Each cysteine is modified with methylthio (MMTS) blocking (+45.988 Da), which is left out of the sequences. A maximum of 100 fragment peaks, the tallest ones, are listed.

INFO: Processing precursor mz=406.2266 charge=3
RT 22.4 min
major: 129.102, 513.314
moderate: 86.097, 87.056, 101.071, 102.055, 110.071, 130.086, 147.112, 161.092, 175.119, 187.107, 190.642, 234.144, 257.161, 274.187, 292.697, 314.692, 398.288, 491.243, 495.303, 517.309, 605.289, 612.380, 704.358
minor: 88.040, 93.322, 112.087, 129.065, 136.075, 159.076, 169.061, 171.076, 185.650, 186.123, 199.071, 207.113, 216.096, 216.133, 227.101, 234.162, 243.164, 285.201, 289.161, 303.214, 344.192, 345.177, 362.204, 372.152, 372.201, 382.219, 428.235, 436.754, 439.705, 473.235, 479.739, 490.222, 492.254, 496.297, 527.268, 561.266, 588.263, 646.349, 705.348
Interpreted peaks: 147.112 y1 | 234.144 y2 | 362.204 y3 | 491.243 y4 | 605.289 y5 | 704.358 y6 | 285.201 b2 | 398.288 b3 | 513.314 b4 | 257.161 b4++ | 612.380 b5 | 428.235 b7++ | 129.102 y1-H2O | 130.086 y1-NH3 | 216.133 y2-H2O | 344.192 y3-H2O | 345.177 y3-NH3 | 473.235 y4-H2O | 588.263 y5-NH3 | 190.642 b3-H2O++ | 495.303 b4-H2O | 527.268 b9-NH3++ | 216.096 internal QS | 372.152 internal NEQ | 86.097 immonium L/I | 87.056 immonium N | 88.040 immonium D | 101.071 immonium Q | 102.055 immonium E | 112.087 immonium R-NH3
Putative peptide: RKIDVNEQSK
Reliability: confident, 99%
PTMs: none
Chemical formula: C50H89N17O18
Mass error: +0.7 ppm
Bond coverage: 8 of 9
Precursor neutral mass: 1215.658 Da
Order not fixed by the main ion series: R1-K2

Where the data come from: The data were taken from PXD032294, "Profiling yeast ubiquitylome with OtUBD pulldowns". Source organism: Saccharomyces cerevisiae. Experimental condition: material: whole cell lysate, affinity pulldown eluate; medium: YPD; time: mid-exponential phase. enzyme=trypsin. MS instrument: Q Exactive.